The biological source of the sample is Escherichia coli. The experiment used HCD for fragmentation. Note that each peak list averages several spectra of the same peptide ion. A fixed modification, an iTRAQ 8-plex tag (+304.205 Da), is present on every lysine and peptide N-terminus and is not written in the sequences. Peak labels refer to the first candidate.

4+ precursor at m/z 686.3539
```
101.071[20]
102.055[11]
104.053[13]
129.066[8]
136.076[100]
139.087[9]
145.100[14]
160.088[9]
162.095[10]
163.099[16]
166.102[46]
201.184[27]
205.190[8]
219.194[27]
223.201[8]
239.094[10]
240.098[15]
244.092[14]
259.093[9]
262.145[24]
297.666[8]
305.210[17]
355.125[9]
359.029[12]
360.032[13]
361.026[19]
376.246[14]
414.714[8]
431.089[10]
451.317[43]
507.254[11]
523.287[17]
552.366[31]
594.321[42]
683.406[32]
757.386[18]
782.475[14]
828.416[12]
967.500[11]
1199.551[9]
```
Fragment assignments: 136.076 Imm-Y, 451.317 y1, 594.321 b3, 683.406 y3, 552.366 y2, 101.071 Imm-Q, 757.386 b4, 305.210 cleaved tag, 523.287 b2, 782.475 y4, 244.092 QD internal, 376.246 b1, 104.053 Imm-M, 828.416 b5, 102.055 Imm-E, 1199.551 b9, 129.066 GA internal
Peptide matches:
- AM[Oxidation]AYAQGADYLEQDLVMTK | 99%
Modifications: oxidation on M2
From protein: Glycerophosphodiester phosphodiesterase, periplasmic (glpQ, P09394)
Species: Escherichia coli